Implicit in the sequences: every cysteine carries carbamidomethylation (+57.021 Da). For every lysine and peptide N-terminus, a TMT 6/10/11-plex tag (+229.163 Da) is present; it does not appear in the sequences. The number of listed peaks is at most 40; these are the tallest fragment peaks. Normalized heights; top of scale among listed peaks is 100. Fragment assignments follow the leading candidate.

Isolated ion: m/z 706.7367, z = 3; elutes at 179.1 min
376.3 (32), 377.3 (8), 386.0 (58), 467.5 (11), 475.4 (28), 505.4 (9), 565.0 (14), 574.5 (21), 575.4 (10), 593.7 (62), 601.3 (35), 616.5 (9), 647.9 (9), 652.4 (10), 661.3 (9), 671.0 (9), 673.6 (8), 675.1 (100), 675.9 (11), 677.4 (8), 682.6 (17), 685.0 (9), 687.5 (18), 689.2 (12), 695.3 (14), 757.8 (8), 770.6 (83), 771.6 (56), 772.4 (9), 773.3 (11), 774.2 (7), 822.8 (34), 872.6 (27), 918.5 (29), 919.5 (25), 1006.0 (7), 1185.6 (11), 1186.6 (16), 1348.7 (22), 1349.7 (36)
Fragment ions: 376.3 is y1 +K, 475.4 is y2 +V, 574.5 is y3 +V, 673.6 is y4 +V, 770.6 is y5 +P, 386.0 is y5++, 467.5 is y6++ +Y, 601.3 is y9++ +PLG, 918.5 is b6, 565.0 is b8++ +PL, 1185.6 is b9 +G, 593.7 is b9++, 1348.7 is b10 +Y, 675.1 is b10++, 773.3 is b12++ +PV, 822.8 is b13++ or y13++, 377.3 is y1 M+1, 575.4 is y3 M+1
Sequence: MIDEAEPLGYPVVVK
Estimated confidence: 99%
Modifications: only the fixed ones
Theoretical neutral mass: 2117.1848 Da
Intensity explained: 63%
Organism: Homo sapiens
Neutral mass: 2117.188 Da
Residues whose order the peaks leave open: M1-E6, P7-L8

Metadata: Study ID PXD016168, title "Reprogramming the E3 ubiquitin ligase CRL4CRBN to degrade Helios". Origin (species): Homo sapiens. Conditions of this sample: run type: fraction series; strain: Jurkat; material: cells; health: T-cell acute lymphoblastic leukemia cell line; time: 4 hours; tmt channels: vehicle (DMSO) x3, ALV1 1 µM, ALV2 1 µM; fraction: 10. Protein cleavage by trypsin. Run on Orbitrap Fusion Lumos, fragmented with CID. Fragment tolerance: 0.5 m/z.